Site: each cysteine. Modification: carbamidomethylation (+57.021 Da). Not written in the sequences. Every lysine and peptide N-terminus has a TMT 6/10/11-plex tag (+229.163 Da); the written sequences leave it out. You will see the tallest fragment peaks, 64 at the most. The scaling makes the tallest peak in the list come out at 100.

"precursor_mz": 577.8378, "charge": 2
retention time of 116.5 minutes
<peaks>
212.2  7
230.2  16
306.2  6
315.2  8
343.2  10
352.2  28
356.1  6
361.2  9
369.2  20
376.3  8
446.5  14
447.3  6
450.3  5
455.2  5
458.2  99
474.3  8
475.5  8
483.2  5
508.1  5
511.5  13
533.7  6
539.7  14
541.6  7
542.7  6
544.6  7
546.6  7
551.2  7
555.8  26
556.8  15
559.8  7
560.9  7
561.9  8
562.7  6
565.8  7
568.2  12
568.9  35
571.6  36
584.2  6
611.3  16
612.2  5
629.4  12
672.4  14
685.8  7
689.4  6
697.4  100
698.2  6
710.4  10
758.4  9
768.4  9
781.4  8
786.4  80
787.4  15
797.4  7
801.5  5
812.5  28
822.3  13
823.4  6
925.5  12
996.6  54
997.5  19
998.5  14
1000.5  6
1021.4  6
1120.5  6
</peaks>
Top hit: LDITNPPR
Reliability: confident, 99%
Mods: only the fixed ones
Calculated monoisotopic mass: 1153.6658 Da
Precursor error: -4.1 ppm
Intensity explained: 47%
Organism: Rattus norvegicus
Measured neutral mass: 1153.661 Da
Residues the ladder does not order: P6-R8
Assigned peaks:
315.2 → a(1)
343.2 → b(1)
352.2 → y(3)-NH3
369.2 → y(3)
458.2 → b(2)
483.2 → y(4)
568.9 → precursor-H2O++
584.2 → y(5)
672.4 → b(4)
697.4 → y(6)
698.2 → y(6) M+1
768.4 → b(5)-H2O
786.4 → b(5)
787.4 → b(5) M+1
812.5 → y(7)

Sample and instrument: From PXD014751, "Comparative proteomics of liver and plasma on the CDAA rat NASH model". Species of origin: Rattus norvegicus. Sample conditions: strain: Han Wistar (RjHan:WI); time: 12 weeks on diet; diet: CDAA and CSAA animals mixed in one TMT plex. Enzyme used for proteolysis: trypsin. Instrument used: Orbitrap Fusion Lumos. Fragmentation used: CID. Fragment masses are of low resolution, good to about 0.5 m/z.